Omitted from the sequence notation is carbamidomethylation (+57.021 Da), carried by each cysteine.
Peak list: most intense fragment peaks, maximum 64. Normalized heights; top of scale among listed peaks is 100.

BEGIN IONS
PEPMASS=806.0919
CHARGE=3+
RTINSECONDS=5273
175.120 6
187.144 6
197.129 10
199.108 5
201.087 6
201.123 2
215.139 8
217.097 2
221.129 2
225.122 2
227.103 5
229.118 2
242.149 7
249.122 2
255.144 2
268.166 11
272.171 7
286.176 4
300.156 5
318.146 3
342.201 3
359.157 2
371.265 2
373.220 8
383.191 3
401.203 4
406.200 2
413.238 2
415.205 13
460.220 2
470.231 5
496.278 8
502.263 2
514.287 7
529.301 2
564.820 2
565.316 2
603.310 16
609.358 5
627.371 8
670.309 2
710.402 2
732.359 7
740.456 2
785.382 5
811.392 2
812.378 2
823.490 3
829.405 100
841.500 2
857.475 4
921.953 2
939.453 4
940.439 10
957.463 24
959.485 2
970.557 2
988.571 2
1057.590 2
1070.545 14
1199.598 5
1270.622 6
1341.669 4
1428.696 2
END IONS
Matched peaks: 175.120 y1 | 187.144 a2 | 197.129 b2-H2O | 199.108 internal-TP | 201.087 internal-AE | 201.123 internal-ID-CO | 215.139 b2 | 221.129 internal-TF-CO | 227.103 internal-PE | 229.118 internal-ID | 242.149 internal-IQ | 249.122 internal-TF | 255.144 y2-NH3 | 268.166 b3-H2O | 272.171 y2 | 286.176 b3 | 300.156 internal-AID | 342.201 internal-IDI | 359.157 internal-SAAE | 373.220 y3 | 401.203 internal-TAID | 406.200 y7-H2O^2 | 413.238 internal-AIDI | 415.205 y7^2 | 470.231 y8-H2O^2 | 496.278 b5-H2O | 502.263 y4 | 514.287 b5 | 603.310 y5 | 609.358 b6-H2O | 627.371 b6 | 732.359 y6 | 740.456 b7 | 811.392 y7-H2O | 812.378 y7-NH3 | 823.490 b8-H2O | 829.405 y7 | 841.500 b8 | 939.453 y8-H2O | 940.439 y8-NH3 | 957.463 y8 | 970.557 b9-H2O | 988.571 b9 | 1057.590 b10-H2O | 1070.545 y9 | 1199.598 y10 | 1270.622 y11 | 1341.669 y12 | 1428.696 y13
Proposed sequence: LTAIDILTFSAAEIQPETETPR, 98%
Chemical formula: C107H174N26O37; Error: +0.2 ppm; Explained intensity: 91%; Bonds covered: 19 of 21; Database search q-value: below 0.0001; Source protein: U5 small nuclear ribonucleoprotein 200 kDa helicase (DPMN_166285, A0A9D4EYC9); Species: Dreissena polymorpha; Observed mass: 2415.254 Da

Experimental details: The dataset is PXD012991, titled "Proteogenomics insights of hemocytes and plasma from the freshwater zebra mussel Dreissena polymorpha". In terms of species, the sample is from Dreissena polymorpha. Digestion was done with trypsin. Data acquired on Q Exactive.